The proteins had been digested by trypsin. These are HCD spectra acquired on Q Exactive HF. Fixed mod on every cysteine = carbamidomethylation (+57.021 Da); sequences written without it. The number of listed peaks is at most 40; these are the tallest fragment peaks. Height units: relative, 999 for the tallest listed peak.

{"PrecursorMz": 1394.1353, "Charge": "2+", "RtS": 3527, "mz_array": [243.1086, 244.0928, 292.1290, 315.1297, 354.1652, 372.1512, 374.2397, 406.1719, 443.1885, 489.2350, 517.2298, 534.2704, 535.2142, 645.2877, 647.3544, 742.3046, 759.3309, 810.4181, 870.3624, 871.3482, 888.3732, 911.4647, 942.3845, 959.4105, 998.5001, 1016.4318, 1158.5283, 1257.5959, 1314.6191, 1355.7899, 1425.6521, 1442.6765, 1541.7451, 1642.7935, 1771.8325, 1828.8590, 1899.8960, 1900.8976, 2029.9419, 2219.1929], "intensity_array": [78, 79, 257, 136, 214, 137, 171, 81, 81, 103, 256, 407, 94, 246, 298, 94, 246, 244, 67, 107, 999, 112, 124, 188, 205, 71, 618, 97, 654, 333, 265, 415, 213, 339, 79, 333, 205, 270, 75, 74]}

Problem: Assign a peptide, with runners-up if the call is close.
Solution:
- (pyro)-QLEYQNEAGETVQGVCSTYLCNIK	0.99

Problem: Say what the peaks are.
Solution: 243.1086: int(QN), 244.0928: int(NE), 292.1290: int(YQ), 315.1297: int(NEA), 354.1652: b3+, 372.1512: int(QNE), 374.2397: y3+, 406.1719: int(YQN), 443.1885: int(QNEA), 489.2350: a4+, 517.2298: b4+, 534.2704: y4+, 535.2142: int(EYQN), 645.2877: b5+, 647.3544: y5+, 742.3046: b6-NH3+, 759.3309: b6+, 810.4181: y6+, 870.3624: b7-H2O+, 871.3482: b7-NH3+, 888.3732: b7+, 911.4647: y7+, 942.3845: b8-NH3+, 959.4105: b8+, 998.5001: y8+, 1016.4318: b9+, 1158.5283: y9+, 1257.5959: y10+, 1314.6191: y11+, 1425.6521: y12-NH3+, 1442.6765: y12+, 1541.7451: y13+, 1642.7935: y14+, 1771.8325: y15+, 1828.8590: y16+, 1899.8960: y17+, 1900.8976: y17+ isotope

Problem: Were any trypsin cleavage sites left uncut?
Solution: No missed cleavages.

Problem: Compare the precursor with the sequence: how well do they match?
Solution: Theory gives m/z 1394.1336; the error is then +1.2 ppm.